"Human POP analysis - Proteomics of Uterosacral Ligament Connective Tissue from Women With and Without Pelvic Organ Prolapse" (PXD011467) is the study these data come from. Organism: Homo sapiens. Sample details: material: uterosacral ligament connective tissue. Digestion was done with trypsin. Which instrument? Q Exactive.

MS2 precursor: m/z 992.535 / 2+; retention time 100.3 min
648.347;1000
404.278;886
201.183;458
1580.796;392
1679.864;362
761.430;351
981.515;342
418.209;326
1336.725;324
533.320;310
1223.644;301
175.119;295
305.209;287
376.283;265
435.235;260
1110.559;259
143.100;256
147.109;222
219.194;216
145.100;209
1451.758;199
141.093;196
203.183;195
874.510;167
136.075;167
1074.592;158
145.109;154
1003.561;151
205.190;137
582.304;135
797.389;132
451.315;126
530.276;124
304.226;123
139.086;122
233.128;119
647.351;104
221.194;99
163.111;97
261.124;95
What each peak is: 175.119 (y1 +R), 435.235 (y3 +PY), 582.304 (y4 +F), 797.389 (y6 +NT), 981.515 (y8 +AI), 1110.559 (y9 +E), 1223.644 (y10 +I), 1336.725 (y11 +I), 1451.758 (y12 +D), 1580.796 (y13 +E), 404.278 (b1 +(+304.21)-V), 533.320 (b2 +E), 648.347 (b3 +D), 761.430 (b4 +I), 874.510 (b5 +I), 1003.561 (b6 +E), 1074.592 (b7 +A), 418.209 (y3-NH3), 376.283 (a1), 233.128 (int. PY-CO), 261.124 (int. PY), 136.075 (imm Y)
First choice: (+304.21)-VEDIIEAINTFPYR
Certainty: 0.99
Runners-up: none in contention
Modified residues: an iTRAQ 8-plex tag on the N-terminus
Backbone bonds with an ion: 11 of 13
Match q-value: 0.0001
Source protein: Collagen alpha-1(XII) chain (COL12A1, Q99715)
Organism: Homo sapiens